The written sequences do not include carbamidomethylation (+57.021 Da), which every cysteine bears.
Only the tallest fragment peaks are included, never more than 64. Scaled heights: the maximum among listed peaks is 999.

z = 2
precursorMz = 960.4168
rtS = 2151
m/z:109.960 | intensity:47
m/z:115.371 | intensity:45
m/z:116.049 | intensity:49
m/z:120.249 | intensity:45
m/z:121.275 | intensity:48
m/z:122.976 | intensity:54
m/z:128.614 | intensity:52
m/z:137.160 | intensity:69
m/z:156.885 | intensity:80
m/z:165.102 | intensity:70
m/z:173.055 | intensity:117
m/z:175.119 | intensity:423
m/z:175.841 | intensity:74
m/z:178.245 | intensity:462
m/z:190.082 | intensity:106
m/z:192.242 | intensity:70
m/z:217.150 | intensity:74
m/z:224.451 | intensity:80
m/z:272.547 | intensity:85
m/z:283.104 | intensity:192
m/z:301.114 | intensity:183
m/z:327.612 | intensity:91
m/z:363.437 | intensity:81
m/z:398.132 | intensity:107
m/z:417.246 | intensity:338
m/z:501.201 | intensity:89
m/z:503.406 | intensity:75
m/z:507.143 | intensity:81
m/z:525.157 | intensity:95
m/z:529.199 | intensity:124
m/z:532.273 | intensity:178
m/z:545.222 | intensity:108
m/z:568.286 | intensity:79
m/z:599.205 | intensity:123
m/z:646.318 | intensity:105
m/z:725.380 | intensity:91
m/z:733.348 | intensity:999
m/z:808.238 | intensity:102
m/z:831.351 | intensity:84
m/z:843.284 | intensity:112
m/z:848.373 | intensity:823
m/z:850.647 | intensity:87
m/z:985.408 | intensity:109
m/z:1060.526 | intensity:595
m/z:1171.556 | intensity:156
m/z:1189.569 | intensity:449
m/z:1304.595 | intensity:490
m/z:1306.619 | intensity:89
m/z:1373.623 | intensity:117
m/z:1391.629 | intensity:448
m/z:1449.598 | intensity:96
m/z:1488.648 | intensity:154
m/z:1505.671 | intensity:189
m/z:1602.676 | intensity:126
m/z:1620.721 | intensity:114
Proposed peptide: DGQNNSDEVLDSNDLER
Probability: 99%
Calculated mass: 1918.8141 Da; Precursor error: +2.6 ppm; Matched intensity: 68%; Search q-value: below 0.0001; Measured neutral mass: 1918.819 Da; Order not shown by the fragments: D1-G2, V9-L10, L15-E16
Matched peaks: b2 = 173.055, y1 = 175.119, b3-H2O = 283.104, b3 = 301.114, b4-NH3 = 398.132, y3 = 417.246, b5 = 529.199, y4 = 532.273, b6-NH3 = 599.205, y5 = 646.318, y6 = 733.348, y7-NH3 = 831.351, y7 = 848.373, y9 = 1060.526, y10-H2O = 1171.556, y10 = 1189.569, y11 = 1304.595, y12-H2O = 1373.623, y12 = 1391.629, y13-NH3 = 1488.648, y13 = 1505.671, y14-NH3 = 1602.676

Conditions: The sample derives from Prevotella intermedia ATCC 25611 = DSM 20706. The sample: strain: ATCC 25611. Protein cleavage by trypsin. Note that the instrument was Orbitrap Fusion Lumos.